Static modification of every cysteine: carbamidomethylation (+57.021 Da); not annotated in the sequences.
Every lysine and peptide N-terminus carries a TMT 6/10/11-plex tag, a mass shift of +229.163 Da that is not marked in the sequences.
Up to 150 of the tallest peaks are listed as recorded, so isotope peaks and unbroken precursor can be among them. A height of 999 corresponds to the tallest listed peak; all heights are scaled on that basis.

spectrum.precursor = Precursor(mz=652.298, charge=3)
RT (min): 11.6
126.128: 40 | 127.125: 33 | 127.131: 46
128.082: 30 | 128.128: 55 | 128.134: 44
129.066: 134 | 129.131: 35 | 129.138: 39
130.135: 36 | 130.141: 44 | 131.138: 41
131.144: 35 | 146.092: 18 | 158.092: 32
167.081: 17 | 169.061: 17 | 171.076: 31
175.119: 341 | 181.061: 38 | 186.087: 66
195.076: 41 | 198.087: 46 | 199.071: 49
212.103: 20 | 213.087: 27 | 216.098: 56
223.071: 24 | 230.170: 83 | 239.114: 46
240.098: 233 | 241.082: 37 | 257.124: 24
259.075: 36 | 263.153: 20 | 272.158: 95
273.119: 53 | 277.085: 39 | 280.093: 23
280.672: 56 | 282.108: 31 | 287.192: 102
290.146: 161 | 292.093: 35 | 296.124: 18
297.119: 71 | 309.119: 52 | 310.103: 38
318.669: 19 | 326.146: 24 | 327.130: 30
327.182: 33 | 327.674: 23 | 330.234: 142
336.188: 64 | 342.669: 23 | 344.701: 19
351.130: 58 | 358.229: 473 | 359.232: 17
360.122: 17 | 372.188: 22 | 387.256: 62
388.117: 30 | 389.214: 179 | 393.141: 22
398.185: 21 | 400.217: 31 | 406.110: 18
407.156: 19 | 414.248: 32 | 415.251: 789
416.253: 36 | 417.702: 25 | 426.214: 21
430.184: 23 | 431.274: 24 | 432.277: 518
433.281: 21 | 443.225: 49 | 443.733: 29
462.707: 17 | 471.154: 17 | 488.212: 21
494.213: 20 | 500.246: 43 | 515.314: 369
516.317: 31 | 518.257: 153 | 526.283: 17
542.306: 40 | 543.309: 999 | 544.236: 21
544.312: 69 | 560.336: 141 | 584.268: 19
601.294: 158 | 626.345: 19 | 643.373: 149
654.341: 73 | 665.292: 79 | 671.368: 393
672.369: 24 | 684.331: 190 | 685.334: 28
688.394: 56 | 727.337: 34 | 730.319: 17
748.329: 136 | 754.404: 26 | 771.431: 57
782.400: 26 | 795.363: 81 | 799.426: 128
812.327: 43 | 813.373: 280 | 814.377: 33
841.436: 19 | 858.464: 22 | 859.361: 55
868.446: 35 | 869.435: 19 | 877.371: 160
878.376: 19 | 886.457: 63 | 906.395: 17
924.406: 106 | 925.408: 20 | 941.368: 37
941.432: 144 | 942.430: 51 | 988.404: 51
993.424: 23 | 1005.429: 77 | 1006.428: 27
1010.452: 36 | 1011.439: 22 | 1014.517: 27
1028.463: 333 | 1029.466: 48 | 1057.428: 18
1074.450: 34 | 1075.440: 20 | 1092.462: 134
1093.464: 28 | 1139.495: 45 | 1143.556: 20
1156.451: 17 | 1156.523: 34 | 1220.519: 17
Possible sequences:
  GAGQQQSQEM(+15.99)M(+15.99)EVDR | very strong, 99%
PTMs: oxidation on M10 and oxidation on M11
Formula: C73[13C]4H128N23[15N]O31S2
Monoisotopic mass: 1953.8723 Da
Intensity explained: 61%
Backbone bonds with an ion: 14 of 14
From protein: Protein phosphatase 1 regulatory subunit 7 (Ppp1r7, Q5HZV9)
Neutral mass: 1953.872 Da
Order not shown by the fragments: none
Peak labels: 175.119 y1; 290.146 y2; 389.214 y3; 518.257 y4; 665.292 y5; 812.327 y6; 941.368 y7; 1156.451 y9; 287.192 b1; 358.229 b2; 415.251 b3; 543.309 b4; 671.368 b5; 799.426 b6; 886.457 b7; 1014.517 b8; 1143.556 b9; 158.092 y1-NH3; 273.119 y2-NH3; 372.188 y3-NH3; 500.246 y4-H2O; 601.294 y5-CH4SO; 748.329 y6-CH4SO; 877.371 y7-CH4SO; 1005.429 y8-CH4SO; 1092.462 y9-CH4SO; 1220.519 y10-CH4SO; 526.283 b4-NH3; 654.341 b5-NH3; 782.400 b6-NH3; 868.446 b7-H2O; 869.435 b7-NH3; 330.234 a2; 387.256 a3; 515.314 a4; 643.373 a5; 771.431 a6; 858.464 a7; 129.066 int AG; 186.087 int GQ; 198.087 int QS-H2O; 216.098 int QS; 257.124 int QQ; 259.075 int EM(+15.99)-H2O; 277.085 int EM(+15.99); 230.170 whole tag; 126.128 reporter ion; 127.125 reporter ion; 127.131 reporter ion; 128.128 reporter ion; 128.134 reporter ion; 129.131 reporter ion; 129.138 reporter ion; 130.135 reporter ion; 130.141 reporter ion; 131.138 reporter ion; 131.144 reporter ion; 359.232 b2 isotope; 416.253 b3 isotope; 516.317 a4 isotope; 544.312 b4 isotope; 672.369 b5 isotope; 878.376 y7-CH4SO isotope; 1006.428 y8-CH4SO isotope; 1093.464 y9-CH4SO isotope

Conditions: Sample organism: Rattus norvegicus. Experimental condition: material: whole brain. Enzyme used for proteolysis: trypsin. Note that the data were acquired on Orbitrap Fusion with HCD fragmentation.